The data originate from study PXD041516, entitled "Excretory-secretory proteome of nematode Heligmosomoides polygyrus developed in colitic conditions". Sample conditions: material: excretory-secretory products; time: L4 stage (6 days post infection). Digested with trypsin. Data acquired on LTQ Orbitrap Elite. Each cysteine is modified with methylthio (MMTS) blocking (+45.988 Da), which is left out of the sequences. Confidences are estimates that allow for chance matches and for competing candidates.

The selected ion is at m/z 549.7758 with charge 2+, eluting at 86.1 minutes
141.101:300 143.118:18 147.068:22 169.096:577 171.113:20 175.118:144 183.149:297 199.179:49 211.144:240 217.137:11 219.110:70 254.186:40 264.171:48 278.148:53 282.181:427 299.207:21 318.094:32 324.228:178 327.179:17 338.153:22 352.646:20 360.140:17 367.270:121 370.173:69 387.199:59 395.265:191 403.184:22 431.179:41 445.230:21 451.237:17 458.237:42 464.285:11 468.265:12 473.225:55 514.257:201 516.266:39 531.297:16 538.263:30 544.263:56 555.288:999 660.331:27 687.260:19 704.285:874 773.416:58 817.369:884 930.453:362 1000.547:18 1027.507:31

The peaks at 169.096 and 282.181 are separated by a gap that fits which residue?
With a residue mass of 113.084, leucine or isoleucine (L/I) matches the gap of 113.085.

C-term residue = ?
R (arginine).

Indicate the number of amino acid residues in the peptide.
Peptide length = 10 residues.

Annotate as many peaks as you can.
y1 175.12, y3 387.20, y4 458.24, y5 555.29, y5++ 278.15, y6 704.29, y6++ 352.65, y7 817.37, y8 930.45, y9 1027.51, y9++ 514.26, b2 169.10, b3 282.18, b4 395.27, b5 544.26, y3-NH3 370.17, y5-NH3 538.26, y6-NH3 687.26, b3-H2O 264.17, a2 141.10, a3 254.19, a4 367.27, a5 516.27, int(PI-CO) 183.15, int(PI) 211.14, int(CPA) 318.09, int(PIL) 324.23, int(LCP) 360.14, int(LCPA) 431.18, int(PILC) 473.23

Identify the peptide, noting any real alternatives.
APILCPAPDR
Conf.: 99%

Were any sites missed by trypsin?
No site was missed.